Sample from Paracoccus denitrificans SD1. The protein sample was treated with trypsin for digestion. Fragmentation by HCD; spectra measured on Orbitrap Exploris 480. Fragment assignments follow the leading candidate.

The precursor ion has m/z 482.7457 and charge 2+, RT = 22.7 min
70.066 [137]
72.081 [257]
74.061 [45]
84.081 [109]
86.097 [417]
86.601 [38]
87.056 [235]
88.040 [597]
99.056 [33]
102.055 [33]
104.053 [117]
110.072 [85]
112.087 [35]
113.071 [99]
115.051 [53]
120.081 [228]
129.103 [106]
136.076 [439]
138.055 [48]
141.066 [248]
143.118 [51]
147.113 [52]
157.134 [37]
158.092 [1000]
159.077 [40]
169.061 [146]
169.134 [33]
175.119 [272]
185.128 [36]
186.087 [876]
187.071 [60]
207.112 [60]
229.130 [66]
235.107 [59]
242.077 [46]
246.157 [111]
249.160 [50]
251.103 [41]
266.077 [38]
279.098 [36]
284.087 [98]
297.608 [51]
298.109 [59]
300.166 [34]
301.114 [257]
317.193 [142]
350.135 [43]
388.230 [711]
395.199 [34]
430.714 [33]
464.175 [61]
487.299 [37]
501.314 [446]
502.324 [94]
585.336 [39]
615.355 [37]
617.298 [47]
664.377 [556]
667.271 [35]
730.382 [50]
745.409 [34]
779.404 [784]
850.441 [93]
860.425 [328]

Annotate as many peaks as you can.
175.119,y1
246.157,y2
317.193,y3
388.230,y4
501.314,y5
664.377,y6
779.404,y7
850.441,y8
186.087,b2
301.114,b3
464.175,b4
229.130,y2-NH3
300.166,y3-NH3
169.061,b2-NH3
284.087,b3-NH3
87.056,a1
158.092,a2
157.134,IA-CO internal
159.077,AD-CO internal
185.128,IA internal
187.071,AD internal
251.103,DY-CO internal
279.098,DY internal
350.135,ADY internal
86.097,immonium L/I
88.040,immonium D
112.087,immonium R-NH3
136.076,immonium Y

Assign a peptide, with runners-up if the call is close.
NADYIAAAR, 99%

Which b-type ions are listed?
b2, b3 and b4.

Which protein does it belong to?
Binding-protein-dependent transport systems inner membrane component (Pden_1250, A1B1G1), residues 189 to 197.

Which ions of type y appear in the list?
y1, y2, y3, y4, y5, y6, y7 and y8.